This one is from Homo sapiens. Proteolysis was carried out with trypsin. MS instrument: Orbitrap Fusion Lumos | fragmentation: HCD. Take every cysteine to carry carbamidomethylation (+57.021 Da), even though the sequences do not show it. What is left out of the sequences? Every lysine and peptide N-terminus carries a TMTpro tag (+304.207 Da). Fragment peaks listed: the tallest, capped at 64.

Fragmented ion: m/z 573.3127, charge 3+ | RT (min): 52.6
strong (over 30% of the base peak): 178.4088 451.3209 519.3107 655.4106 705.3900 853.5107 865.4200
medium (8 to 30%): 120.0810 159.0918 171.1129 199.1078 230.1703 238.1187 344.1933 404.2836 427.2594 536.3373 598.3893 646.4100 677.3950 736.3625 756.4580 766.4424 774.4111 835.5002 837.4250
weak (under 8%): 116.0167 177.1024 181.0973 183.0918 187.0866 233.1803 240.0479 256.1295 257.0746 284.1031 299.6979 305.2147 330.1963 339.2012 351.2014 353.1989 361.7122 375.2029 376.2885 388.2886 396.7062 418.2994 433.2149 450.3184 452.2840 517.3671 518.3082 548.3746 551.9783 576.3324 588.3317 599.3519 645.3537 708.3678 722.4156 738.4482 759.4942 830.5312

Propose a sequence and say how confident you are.
VDWCPTGFK 99%

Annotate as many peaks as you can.
120.08 Imm-F
159.09 Imm-W
171.11 int PT-CO
181.10 int PT-H2O
199.11 int PT
238.12 int PTG-H2O
256.13 int PTG
299.70 y(2)++
305.21 intact tag
376.29 a(1)+
404.28 b(1)+
427.26 y(5)++
451.32 y(1)+
519.31 b(2)+
598.39 y(2)+
655.41 y(3)+
677.40 a(3)+
705.39 b(3)+
738.45 y(4)-H2O+
756.46 y(4)+
835.50 y(5)-H2O+
837.43 a(4)+
853.51 y(5)+
865.42 b(4)+

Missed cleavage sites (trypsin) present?
It has none.